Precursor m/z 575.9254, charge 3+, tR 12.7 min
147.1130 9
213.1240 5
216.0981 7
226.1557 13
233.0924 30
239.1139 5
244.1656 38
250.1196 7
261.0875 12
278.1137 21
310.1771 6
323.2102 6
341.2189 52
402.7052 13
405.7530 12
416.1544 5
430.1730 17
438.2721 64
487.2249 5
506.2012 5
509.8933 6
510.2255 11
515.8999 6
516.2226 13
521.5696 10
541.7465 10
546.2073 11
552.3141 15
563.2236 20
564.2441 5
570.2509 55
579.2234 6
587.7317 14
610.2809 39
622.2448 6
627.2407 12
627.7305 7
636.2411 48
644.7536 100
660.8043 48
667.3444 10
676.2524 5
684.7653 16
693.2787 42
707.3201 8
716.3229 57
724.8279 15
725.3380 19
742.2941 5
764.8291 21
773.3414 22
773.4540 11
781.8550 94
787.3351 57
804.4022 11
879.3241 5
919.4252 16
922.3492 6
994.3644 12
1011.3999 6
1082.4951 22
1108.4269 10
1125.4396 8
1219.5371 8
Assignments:
m/z 147.1130: y1
m/z 226.1557: y2-H2O
m/z 239.1139: internal TH
m/z 244.1656: y2
m/z 250.1196: a2
m/z 261.0875: b2-NH3
m/z 278.1137: b2
m/z 323.2102: y3-H2O
m/z 341.2189: y3
m/z 402.7052: y7(2+)
m/z 416.1544: internal HYD
m/z 438.2721: y4
m/z 521.5696: y13(3+)
m/z 541.7465: y9(2+)
m/z 552.3141: y5
m/z 570.2509: prec-NH3(3+)
m/z 579.2234: b9-NH3(2+)
m/z 587.7317: b9(2+)
m/z 610.2809: y10(2+)
m/z 636.2411: b10-NH3(2+)
m/z 644.7536: b10(2+)
m/z 660.8043: y11(2+)
m/z 667.3444: y6
m/z 684.7653: b11-NH3(2+)
m/z 693.2787: b11(2+)
m/z 716.3229: y12-NH3(2+)
m/z 724.8279: y12(2+)
m/z 773.3414: y13-NH3(2+)
m/z 781.8550: y13(2+)
m/z 804.4022: y7
m/z 919.4252: y8
m/z 1082.4951: y9
Interpretation: YNQTHYDHDNPPPK (0.99)
Theoretical neutral mass: 1724.7543 Da; Error: +0.0 ppm; Explained intensity: 71%; Bond coverage: 13 of 13; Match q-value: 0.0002; Precursor neutral mass: 1724.754 Da; Order not fixed by the main ion series: none

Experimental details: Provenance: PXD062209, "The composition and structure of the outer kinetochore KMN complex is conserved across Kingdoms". Taxon: Arabidopsis thaliana. Arabidopsis cell cultures expressing GSrhino-tagged baits; GSrhino affinity pull-down, on-bead tryptic digestion; LC-MS/MS on Q Exactive; NSAF-based filtering against a control AP-MS dataset. Proteins were digested with trypsin. The spectra were recorded on Q Exactive.